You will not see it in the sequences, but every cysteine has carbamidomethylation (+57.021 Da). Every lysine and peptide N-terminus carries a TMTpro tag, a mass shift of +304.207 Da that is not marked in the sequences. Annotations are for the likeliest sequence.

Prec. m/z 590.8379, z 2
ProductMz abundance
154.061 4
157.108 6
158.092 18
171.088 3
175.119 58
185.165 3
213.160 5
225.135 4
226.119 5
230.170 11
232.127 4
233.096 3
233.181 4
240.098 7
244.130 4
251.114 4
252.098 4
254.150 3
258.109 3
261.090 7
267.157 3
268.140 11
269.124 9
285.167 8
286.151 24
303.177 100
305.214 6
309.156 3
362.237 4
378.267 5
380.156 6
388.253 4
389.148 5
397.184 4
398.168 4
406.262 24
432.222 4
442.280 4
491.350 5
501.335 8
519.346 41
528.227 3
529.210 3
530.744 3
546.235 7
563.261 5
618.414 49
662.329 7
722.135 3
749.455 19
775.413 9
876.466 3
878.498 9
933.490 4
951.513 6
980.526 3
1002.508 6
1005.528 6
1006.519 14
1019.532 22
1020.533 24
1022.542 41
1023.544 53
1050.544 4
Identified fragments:
| m/z | ion |
|---|---|
| 157.108 | y1-H2O |
| 158.092 | y1-NH3 |
| 175.119 | y1 |
| 185.165 | internal LV-CO |
| 213.160 | internal LV |
| 233.096 | internal ME-CO |
| 240.098 | internal EQ-H2O |
| 258.109 | internal EQ |
| 261.090 | internal ME |
| 285.167 | y2-H2O |
| 286.151 | y2-NH3 |
| 303.177 | y2 |
| 305.214 | intact tag |
| 378.267 | a1 |
| 389.148 | internal MEQ |
| 406.262 | b1 |
| 432.222 | y3 |
| 491.350 | a2 |
| 501.335 | b2-H2O |
| 519.346 | b2 |
| 546.235 | y4-NH3 |
| 563.261 | y4 |
| 618.414 | b3 |
| 662.329 | y5 |
| 749.455 | b4 |
| 775.413 | y6 |
| 878.498 | b5 |
Suggested sequence: TLVMEQR
Assignment confidence: 99%
Modified residues: only the fixed ones; Monoisotopic mass: 1179.6606 Da; Error: +0.5 ppm; Explained intensity: 60%; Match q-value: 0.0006; From protein: Solute carrier family 12 member 5 (Slc12a5, Q63633); Protein positions: 929-935; Species: Rattus norvegicus; Observed mass: 1179.661 Da; Residues the ladder does not order: none

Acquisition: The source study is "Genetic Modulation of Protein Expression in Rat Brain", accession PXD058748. The sample originates from Rattus norvegicus. Experimental condition: material: whole brain. Digest: trypsin. MS2 spectra: HCD, acquired on Orbitrap Fusion.